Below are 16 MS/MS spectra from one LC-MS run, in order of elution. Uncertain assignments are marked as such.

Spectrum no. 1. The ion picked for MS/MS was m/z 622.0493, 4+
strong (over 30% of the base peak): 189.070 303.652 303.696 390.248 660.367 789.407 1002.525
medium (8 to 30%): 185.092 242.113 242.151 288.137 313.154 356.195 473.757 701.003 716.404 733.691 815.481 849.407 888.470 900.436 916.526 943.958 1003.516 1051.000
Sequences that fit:
- GMVPSGASTGEHEAVELRDGDKSR: strong
Assignments:
b2	189.07
PSG internal	242.11
b3	288.14
PSGA internal	313.15
y3	390.25
y8++	473.76
y20+++	701.00
y15++	849.41
y20++	1051.00
Looks chimeric with: IQNVEGVEVTR, 2+, precursor 622.34. Ions: b2 242.15, b3 356.20, y6 660.37, y7 789.41, y9 1002.53

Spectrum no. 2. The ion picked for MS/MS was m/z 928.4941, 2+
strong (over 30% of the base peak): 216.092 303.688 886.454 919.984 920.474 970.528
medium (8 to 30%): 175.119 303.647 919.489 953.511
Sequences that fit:
- RIAVLTSGGDAPGMNAAVR: weak
Assignments:
y1	175.12
y9	886.45
precursor-H2O++	919.49
precursor-NH3++	919.98
b10-NH3	953.51
b10	970.53

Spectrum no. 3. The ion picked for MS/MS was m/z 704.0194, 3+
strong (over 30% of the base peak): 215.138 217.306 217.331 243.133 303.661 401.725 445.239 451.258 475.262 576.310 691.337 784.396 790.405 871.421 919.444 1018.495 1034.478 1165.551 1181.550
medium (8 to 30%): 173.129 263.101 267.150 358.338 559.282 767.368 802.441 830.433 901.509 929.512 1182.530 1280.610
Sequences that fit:
- REDKTSIVFDEVDTGVSGR: strong
Assignments:
FD internal	263.10
y5	475.26
y6-NH3	559.28
y6	576.31
y7	691.34
y8	790.41
a7	802.44
b7	830.43
a8	901.51
y9	919.44
b8	929.51
y10	1034.48
y11	1181.55
y12	1280.61

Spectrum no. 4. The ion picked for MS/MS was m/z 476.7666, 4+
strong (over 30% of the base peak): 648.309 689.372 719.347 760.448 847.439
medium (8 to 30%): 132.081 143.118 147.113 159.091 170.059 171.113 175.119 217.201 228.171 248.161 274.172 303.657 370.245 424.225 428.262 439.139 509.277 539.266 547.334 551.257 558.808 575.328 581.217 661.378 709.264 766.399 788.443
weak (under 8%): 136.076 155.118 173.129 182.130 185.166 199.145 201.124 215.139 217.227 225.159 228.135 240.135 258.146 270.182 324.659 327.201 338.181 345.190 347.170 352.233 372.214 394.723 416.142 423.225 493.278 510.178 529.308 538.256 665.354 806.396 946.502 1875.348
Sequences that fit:
- IRGTFNVVAVKAPGFGDR: very strong
Assignments:
VA-CO internal	143.12
VA internal	171.11
y1	175.12
VV internal	199.15
VK internal	228.17
VVA internal	270.18
y6++	324.66
b6++	345.19
y3	347.17
AVKA internal	370.25
b7++	394.72
y8++	424.23
b4	428.26
y10++	509.28
b10++	529.31
a5	547.33
y5	551.26
y11++	558.81
b5	575.33
y6	648.31
a6	661.38
b6	689.37
y7	719.35
a7	760.45
b7	788.44
y8	847.44
y9	946.50

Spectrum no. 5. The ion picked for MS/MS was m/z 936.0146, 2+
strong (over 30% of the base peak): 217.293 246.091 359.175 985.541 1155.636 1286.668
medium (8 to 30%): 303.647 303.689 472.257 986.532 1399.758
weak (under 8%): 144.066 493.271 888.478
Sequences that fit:
- MNLLIMGLPGAGKGTQAAK: strong
Assignments:
b2	246.09
b3	359.18
b4	472.26
y11++	493.27
y10	888.48
y11	985.54
y13	1155.64
y14	1286.67
y15	1399.76

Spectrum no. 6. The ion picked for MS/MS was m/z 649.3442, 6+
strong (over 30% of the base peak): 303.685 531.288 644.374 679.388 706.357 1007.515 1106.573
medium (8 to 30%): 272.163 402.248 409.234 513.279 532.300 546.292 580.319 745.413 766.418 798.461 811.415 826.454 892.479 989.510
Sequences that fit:
- GITITSAATTAQWKDHRVNIIDTPGHVDFTIEVQR: weak
Assignments:
b3	272.16
y3	402.25
y4-H2O	513.28
y4	531.29
b7	644.37
y6	745.41
y7	892.48
y8-H2O	989.51
y8	1007.52
y9	1106.57

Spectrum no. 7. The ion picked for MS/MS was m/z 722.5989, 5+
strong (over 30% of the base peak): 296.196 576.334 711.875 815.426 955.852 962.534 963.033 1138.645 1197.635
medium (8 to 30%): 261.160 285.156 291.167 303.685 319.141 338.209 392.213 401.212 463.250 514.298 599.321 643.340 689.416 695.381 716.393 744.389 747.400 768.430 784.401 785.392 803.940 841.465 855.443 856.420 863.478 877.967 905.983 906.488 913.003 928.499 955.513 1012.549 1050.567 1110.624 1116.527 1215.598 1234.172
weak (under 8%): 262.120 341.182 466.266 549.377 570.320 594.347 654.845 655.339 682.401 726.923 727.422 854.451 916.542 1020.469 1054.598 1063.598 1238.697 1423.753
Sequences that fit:
- VTIFNGLGQVNPDKTVTVGSETIKGHNIILATGSK: strong
Assignments:
NGL internal	285.16
y3	291.17
b3-H2O	296.20
FNG internal	319.14
PDK internal	341.18
y4	392.21
y5	463.25
y6	576.33
y7	689.42
y14++	726.92
b7-H2O	727.42
b15-NH3++	784.40
y17++	863.48
y18++	913.00
y9	916.54
y28+++	955.51
y28+++ isotope	955.85
b10-NH3	1012.55
y21-H2O++	1054.60
y21++	1063.60
y11	1110.62
y12	1238.70
y28-H2O++	1423.75

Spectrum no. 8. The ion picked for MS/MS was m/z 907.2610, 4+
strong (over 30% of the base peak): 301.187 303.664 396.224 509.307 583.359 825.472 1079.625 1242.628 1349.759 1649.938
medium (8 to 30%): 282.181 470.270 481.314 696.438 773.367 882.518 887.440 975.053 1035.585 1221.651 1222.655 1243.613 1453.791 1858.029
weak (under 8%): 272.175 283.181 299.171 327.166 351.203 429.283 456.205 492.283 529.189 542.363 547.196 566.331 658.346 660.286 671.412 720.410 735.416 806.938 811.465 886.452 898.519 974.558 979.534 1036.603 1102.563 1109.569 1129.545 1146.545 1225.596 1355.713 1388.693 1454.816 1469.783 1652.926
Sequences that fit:
- IISGSEADIKVGNALPLANIPVGTFIHNIELKPGK: strong
Assignments:
ALP internal	282.18
NAL internal	299.17
y3	301.19
NALP internal	396.22
y4	429.28
PLANI internal	509.31
y5	542.36
y10-NH3++	566.33
b7	658.35
y6	671.41
b8	773.37
y15++	825.47
b9	886.45
y18++	974.56
y18++ isotope	975.05
y9	1035.59
y20++	1079.63
b14	1355.71
b29-NH3++	1469.78
y15	1649.94

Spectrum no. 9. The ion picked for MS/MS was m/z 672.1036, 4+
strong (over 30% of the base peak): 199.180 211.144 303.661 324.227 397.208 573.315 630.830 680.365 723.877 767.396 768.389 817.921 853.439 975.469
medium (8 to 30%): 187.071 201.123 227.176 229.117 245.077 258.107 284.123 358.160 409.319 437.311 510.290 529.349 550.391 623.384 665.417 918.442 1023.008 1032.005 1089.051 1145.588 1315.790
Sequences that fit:
- DAPLLILDEATSSVDTRTEELIQR: very strong
Assignments:
b2	187.07
LL-CO internal	199.18
LD-CO internal	201.12
PL internal	211.14
LL internal	227.18
LD internal	229.12
DE internal	245.08
b3	284.12
PLL internal	324.23
LDE internal	358.16
b4	397.21
PLLI internal	437.31
b5	510.29
y4	529.35
PLLIL internal	550.39
y9++	573.32
b6	623.38
y10++	630.83
y11++	680.37
y12++	723.88
y13++	767.40
y14++	817.92
y15++	853.44
y17++	975.47
y18-H2O++	1023.01
y18++	1032.01

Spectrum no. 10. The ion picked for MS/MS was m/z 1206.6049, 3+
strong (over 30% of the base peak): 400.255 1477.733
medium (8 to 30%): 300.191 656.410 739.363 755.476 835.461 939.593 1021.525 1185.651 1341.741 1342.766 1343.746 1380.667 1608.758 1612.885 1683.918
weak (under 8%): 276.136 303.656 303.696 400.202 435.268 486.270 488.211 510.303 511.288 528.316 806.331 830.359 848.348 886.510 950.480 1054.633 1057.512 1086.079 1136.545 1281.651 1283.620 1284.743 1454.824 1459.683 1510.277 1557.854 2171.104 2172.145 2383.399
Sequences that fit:
- TVVWNGPM(+15.99)GVFENPDFQAGTIGVMDAIVKQPGVK: strong
Assignments:
b3	300.19
y4	400.26
b4	486.27
FENP internal	488.21
y5-NH3	511.29
y5	528.32
y6	656.41
y7	755.48
y9	939.59
y10	1054.63
b10	1057.51
y21++	1086.08
y11	1185.65
y12	1284.74
y13	1341.74
y14	1454.82
y16	1612.89
y17	1683.92
Looks chimeric with: VYGEDGGQMPPFDADALTDFIR, 2+, precursor 1207.55. Ions: y3 435.27, b8 806.33, y7 835.46, y9 1021.53, y11 1283.62, y12 1380.67, y13 1477.73

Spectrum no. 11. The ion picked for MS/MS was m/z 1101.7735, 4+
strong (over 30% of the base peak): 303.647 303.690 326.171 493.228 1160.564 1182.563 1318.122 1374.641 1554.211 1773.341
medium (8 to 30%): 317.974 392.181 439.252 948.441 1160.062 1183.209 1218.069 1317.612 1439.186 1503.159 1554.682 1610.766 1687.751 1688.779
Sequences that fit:
- LYDTYGFPVELTEELAEDAGFKIDHQGFQAAMKEQQER: weak
Assignments:
b3	392.18
b4	493.23
y7	948.44
y20++	1160.06
y20++ isotope	1160.56
y23++	1317.61
y23++ isotope	1318.12

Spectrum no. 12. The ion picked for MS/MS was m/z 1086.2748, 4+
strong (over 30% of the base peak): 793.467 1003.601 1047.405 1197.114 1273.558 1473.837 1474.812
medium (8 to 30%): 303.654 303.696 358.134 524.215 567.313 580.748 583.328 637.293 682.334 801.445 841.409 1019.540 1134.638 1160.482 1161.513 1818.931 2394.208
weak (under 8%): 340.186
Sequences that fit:
- GHHEQDDLDLIGAGDQGLMFGFAVDETPELMPLPISLAHR: weak
Assignments:
PEL internal	340.19
GDQG internal	358.13
b9++	524.22
b10++	580.75
y5	583.33
b11++	637.29
y7	793.47
y9	1003.60
b9	1047.41
y10	1134.64
b10	1160.48
b11	1273.56
y13	1473.84
y16	1818.93

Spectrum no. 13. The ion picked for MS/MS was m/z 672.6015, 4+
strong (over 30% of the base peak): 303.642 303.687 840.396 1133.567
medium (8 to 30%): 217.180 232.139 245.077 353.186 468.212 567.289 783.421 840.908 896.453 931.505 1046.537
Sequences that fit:
- ELQDIIAILGMDELSDEEKTLVGR: strong
Assignments:
y2	232.14
DE internal	245.08
b3-H2O	353.19
b4-H2O	468.21
y10++	567.29
b7	783.42
y16++	896.45
y8	931.51
y9	1046.54
y10	1133.57

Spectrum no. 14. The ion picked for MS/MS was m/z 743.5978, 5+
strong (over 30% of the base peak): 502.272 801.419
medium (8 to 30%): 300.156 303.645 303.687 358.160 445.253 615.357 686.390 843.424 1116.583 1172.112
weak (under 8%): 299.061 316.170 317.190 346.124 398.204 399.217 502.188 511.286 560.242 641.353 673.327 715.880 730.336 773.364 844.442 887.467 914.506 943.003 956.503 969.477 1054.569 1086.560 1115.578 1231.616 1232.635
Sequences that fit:
- AMLEDIAVLTGGTVITEDLGLELKDTTIDALGQAAR: strong
Assignments:
DIA internal	300.16
b3	316.17
y3	317.19
TED internal	346.12
LED internal	358.16
y4	445.25
y5	502.27
b5	560.24
y6	615.36
b6	673.33
y7	686.39
y8	801.42
b8	843.42
y9	914.51
b9	956.50
y21++	1115.58
y11	1116.58
y22++	1172.11
y12	1231.62

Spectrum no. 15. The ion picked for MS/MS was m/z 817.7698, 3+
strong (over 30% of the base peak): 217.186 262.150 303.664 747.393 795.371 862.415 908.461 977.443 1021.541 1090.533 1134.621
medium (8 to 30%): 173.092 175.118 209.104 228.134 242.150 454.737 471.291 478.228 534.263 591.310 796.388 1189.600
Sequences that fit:
- AHPDIFNILLQVLDDGVLTDSR: very strong
Assignments:
y1	175.12
b2	209.10
NI internal	228.13
LQ internal	242.15
y2	262.15
b8++	454.74
y4	478.23
b5	534.26
y5	591.31
y7	747.39
b7	795.37
y8	862.42
b8	908.46
y9	977.44
b9	1021.54
y10	1090.53
b10	1134.62
y11	1189.60

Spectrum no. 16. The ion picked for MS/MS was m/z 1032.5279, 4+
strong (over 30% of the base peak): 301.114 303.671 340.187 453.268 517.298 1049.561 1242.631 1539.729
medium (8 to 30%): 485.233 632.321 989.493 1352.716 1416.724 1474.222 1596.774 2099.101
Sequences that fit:
- ALANDPEILLMDEAFSALDPLIRKEMQDELLDLQEK: weak
Assignments:
AND internal	301.11
PEI internal	340.19
PEIL internal	453.27
b5	485.23
y4	517.30
y5	632.32
y17++	1049.56
y21++	1242.63

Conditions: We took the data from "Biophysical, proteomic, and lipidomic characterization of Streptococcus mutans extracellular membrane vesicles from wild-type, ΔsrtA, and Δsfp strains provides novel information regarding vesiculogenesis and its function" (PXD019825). Species: Streptococcus mutans serotype C. Sample conditions: material: cytoplasmic membrane; medium: Terleckyj defined medium; genotype: wild type. Digestion: trypsin. The instrument used was Q Exactive HF.